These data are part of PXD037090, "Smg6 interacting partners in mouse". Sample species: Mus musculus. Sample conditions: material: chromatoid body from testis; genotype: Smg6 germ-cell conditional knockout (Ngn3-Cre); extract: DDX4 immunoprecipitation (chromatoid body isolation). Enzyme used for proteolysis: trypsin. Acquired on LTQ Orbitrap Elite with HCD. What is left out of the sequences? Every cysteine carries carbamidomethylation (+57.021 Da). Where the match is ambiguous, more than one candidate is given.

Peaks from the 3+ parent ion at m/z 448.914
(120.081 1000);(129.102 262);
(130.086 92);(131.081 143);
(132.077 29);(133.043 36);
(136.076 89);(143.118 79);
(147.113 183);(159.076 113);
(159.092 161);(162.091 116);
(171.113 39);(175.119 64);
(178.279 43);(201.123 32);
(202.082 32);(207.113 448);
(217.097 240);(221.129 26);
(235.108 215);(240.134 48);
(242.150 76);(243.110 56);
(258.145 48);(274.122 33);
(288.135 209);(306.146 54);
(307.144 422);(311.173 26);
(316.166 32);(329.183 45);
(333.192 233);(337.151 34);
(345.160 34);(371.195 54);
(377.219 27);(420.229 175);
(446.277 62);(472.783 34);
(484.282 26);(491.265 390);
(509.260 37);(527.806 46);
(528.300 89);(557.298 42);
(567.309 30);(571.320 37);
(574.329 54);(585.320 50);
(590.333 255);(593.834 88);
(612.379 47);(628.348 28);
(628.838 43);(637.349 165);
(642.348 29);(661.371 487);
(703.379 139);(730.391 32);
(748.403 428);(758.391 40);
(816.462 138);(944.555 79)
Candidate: ASNQKIEQIWK (confidence 0.99)
Calculated mass: 1343.7197 Da
Intensity explained: 29%
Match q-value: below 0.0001
Assignments: 129.102 = y1-H2O; 130.086 = y1-NH3; 131.081 = a2; 147.113 = y1; 159.076 = b2; 159.092 = imm W; 316.166 = y2-NH3; 333.192 = y2; 371.195 = int IEQ; 446.277 = y3; 472.783 = y7++; 527.806 = y8-H2O++; 528.300 = y8-NH3++; 574.329 = y4; 585.320 = y9-NH3++; 593.834 = y9++; 628.348 = y10-H2O++; 628.838 = y10-NH3++; 637.349 = y10++; 703.379 = y5; 816.462 = y6; 944.555 = y7
Likely also present: FSAVALCK/2 at m/z 448.24, with 235.108 = b2; 306.146 = b3; 307.144 = y2; 420.229 = y3; 491.265 = y4; 590.333 = y5; 661.371 = y6; 748.403 = y7